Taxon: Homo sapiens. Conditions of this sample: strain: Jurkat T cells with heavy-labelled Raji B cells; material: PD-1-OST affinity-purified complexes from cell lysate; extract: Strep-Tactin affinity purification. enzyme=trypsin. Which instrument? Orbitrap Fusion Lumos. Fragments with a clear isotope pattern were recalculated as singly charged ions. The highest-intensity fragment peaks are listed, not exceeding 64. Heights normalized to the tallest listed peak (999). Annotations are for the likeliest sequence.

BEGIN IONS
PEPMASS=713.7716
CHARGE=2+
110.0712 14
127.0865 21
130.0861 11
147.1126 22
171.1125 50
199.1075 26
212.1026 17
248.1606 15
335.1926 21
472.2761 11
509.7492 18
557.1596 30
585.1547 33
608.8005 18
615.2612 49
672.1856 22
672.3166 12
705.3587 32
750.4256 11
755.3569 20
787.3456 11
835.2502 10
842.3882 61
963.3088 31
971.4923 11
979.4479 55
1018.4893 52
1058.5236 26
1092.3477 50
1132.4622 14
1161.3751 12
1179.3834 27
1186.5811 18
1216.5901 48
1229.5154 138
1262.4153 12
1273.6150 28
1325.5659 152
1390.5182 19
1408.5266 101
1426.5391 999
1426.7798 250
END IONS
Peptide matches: not identified
Observed mass: 1425.529 Da